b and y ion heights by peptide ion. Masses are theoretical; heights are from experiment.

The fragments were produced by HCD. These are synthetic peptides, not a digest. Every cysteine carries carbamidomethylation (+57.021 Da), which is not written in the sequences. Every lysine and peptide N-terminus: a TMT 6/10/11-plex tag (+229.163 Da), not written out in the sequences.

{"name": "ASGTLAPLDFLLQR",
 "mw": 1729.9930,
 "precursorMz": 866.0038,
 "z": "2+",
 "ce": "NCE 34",
 "peak_list": [[175.119,27.3,"y1"],[301.207,36.4,"b1"],[388.239,18.2,"b2"],[445.261,9.1,"b3"],[546.308,18.2,"b4"],[659.393,36.4,"b5"],[676.414,100.0,"y5"],[730.430,72.7,"b6"],[1001.578,27.3,"y8"],[1055.593,36.4,"b9"],[1072.615,9.1,"y9"]]}

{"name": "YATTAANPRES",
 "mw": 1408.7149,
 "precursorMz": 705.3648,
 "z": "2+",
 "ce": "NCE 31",
 "peak_list": [[393.234,69.0,"b1"],[464.271,44.0,"b2"],[488.246,38.0,"y4"],[565.318,27.0,"b3"],[588.322,82.0,"b9^2"],[602.289,9.0,"y5"],[652.843,100.0,"b10^2"],[666.366,23.0,"b4"],[673.326,21.0,"y6"],[737.403,34.0,"b5"],[744.363,19.0,"y7"],[808.440,48.0,"b6"],[845.411,26.0,"y8"],[922.483,80.0,"b7"],[946.459,46.0,"y9"],[1017.496,66.0,"y10"]]}

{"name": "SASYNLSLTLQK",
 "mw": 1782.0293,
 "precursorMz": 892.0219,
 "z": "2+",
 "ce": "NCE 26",
 "peak_list": [[317.202,46.0,"b1"],[376.276,100.0,"y1"],[388.239,57.0,"b2"],[475.271,44.0,"b3"],[504.334,84.0,"y2"],[617.418,43.0,"y3"],[638.335,43.0,"b4"],[718.466,54.0,"y4"],[752.378,39.0,"b5"],[831.550,34.0,"y5"],[865.462,60.0,"b6"],[918.582,51.0,"y6"],[952.494,43.0,"b7"],[1031.666,20.0,"y7"],[1065.578,28.0,"b8"],[1145.709,22.0,"y8"],[1166.625,20.0,"b9"],[1279.710,11.0,"b10"],[1308.772,12.0,"y9"]]}

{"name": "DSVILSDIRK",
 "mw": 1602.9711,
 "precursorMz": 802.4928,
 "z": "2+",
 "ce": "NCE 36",
 "peak_list": [[345.197,23.0,"b1"],[376.276,30.0,"y1"],[432.229,18.0,"b2"],[480.806,1.0,"y6^2"],[531.298,27.0,"b3"],[532.377,3.0,"y2"],[537.348,2.0,"y7^2"],[614.859,5.0,"b9^2"],[630.398,28.0,"y9^2"],[644.382,25.0,"b4"],[645.461,100.0,"y3"],[757.466,12.0,"b5"],[760.488,2.0,"y4"],[844.498,4.0,"b6"],[847.520,7.0,"y5"],[959.525,62.0,"b7"],[1072.609,3.0,"b8"],[1073.688,12.0,"y7"],[1172.756,4.0,"y8"],[1228.710,5.0,"b9"],[1259.788,15.0,"y9"]]}

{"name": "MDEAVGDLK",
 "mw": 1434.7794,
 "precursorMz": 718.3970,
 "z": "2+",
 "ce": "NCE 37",
 "peak_list": [[361.211,24.0,"b1"],[376.276,43.0,"y1"],[476.238,79.0,"b2"],[489.360,100.0,"y2"],[604.387,11.0,"y3"],[605.280,57.0,"b3"],[661.408,42.0,"y4"],[676.317,66.0,"b4"],[760.477,18.0,"y5"],[775.386,35.0,"b5"],[831.514,20.0,"y6"],[947.434,76.0,"b7"],[960.556,20.0,"y7"],[1060.518,10.0,"b8"],[1075.583,12.0,"y8"]]}

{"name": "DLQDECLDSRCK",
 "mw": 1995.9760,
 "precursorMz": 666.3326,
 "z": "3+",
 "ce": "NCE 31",
 "peak_list": [[345.197,8.0,"b1"],[376.276,4.0,"y1"],[390.223,100.0,"y4^2"],[447.737,2.0,"y5^2"],[458.281,3.0,"b2"],[536.306,7.0,"y2"],[584.294,9.0,"y7^2"],[586.340,4.0,"b3"],[648.816,26.0,"y8^2"],[701.367,21.0,"b4"],[706.329,2.0,"y9^2"],[731.346,3.0,"b10^2"],[770.358,3.0,"y10^2"],[779.440,2.0,"y4"],[826.900,9.0,"y11^2"],[830.409,8.0,"b5"],[990.440,4.0,"b6"],[1103.524,2.0,"b7"],[1218.551,30.0,"b8"]]}

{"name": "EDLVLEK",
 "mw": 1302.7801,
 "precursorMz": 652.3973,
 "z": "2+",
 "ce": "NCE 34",
 "peak_list": [[359.213,40.0,"b1"],[376.276,69.0,"y1"],[474.240,100.0,"b2"],[505.318,31.0,"y2"],[587.324,35.0,"b3"],[618.402,40.0,"y3"],[686.392,31.0,"b4"],[717.471,15.0,"y4"],[799.476,13.0,"b5"],[830.555,24.0,"y5"],[928.519,13.0,"b6"],[945.582,10.0,"y6"]]}

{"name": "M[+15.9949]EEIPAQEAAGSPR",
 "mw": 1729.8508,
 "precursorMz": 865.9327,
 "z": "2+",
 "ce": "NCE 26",
 "peak_list": [[175.119,6.0,"y1"],[272.172,17.0,"y2"],[359.204,5.0,"y3"],[377.206,30.0,"b1"],[416.225,9.0,"y4"],[487.262,7.0,"y5"],[506.248,24.0,"b2"],[558.299,39.0,"y6"],[635.291,42.0,"b3"],[687.342,6.0,"y7"],[748.375,95.0,"b4"],[815.401,5.0,"y8"],[845.428,6.0,"b5"],[886.438,3.0,"y9"],[916.465,3.0,"b6"],[983.490,100.0,"y10"],[1044.523,4.0,"b7"],[1096.575,25.0,"y11"],[1173.566,12.0,"b8"],[1225.617,17.0,"y12"],[1244.603,4.0,"b9"],[1315.640,4.0,"b10"],[1354.660,16.0,"y13"],[1372.662,2.0,"b11"],[1459.694,7.0,"b12"],[1556.746,1.0,"b13"]]}

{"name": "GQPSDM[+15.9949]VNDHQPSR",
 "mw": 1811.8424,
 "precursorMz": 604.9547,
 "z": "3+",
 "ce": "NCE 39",
 "peak_list": [[175.119,22.0,"y1"],[262.151,5.0,"y2"],[287.192,7.0,"b1"],[312.664,24.0,"y5^2"],[359.204,100.0,"y3"],[370.178,7.0,"y6^2"],[415.250,93.0,"b2"],[427.199,14.0,"y7^2"],[476.733,7.0,"y8^2"],[487.262,36.0,"y4"],[512.303,2.0,"b3"],[550.251,4.0,"y9^2"],[624.321,53.0,"y5"],[663.801,4.0,"b10^2"],[699.807,3.0,"y12^2"],[714.362,81.0,"b5"],[727.830,3.0,"b11^2"],[739.348,17.0,"y6"],[853.391,33.0,"y7"],[861.397,12.0,"b6"],[952.460,8.0,"y8"],[960.466,2.0,"b7"],[1074.509,1.0,"b8"],[1189.536,3.0,"b9"]]}

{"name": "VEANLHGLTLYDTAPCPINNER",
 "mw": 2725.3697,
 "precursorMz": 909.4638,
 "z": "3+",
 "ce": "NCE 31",
 "peak_list": [[175.119,3.0,"y1"],[447.256,20.0,"b6^2"],[475.766,60.0,"b7^2"],[500.237,10.0,"y8^2"],[532.247,3.0,"y4"],[532.309,40.0,"b8^2"],[582.832,43.0,"b9^2"],[639.374,26.0,"b10^2"],[643.361,17.0,"b4"],[720.906,18.0,"b11^2"],[742.384,20.0,"y6"],[756.445,38.0,"b5"],[778.420,38.0,"b12^2"],[828.943,18.0,"b13^2"],[864.462,19.0,"b14^2"],[893.504,14.0,"b6"],[902.415,4.0,"y7"],[985.973,3.0,"y17^2"],[999.468,100.0,"y8"],[1070.505,18.0,"y9"],[1171.552,27.0,"y10"],[1286.579,22.0,"y11"],[1449.643,22.0,"y12"],[1555.832,3.0,"b12"],[1562.727,4.0,"y13"],[1663.774,8.0,"y14"]]}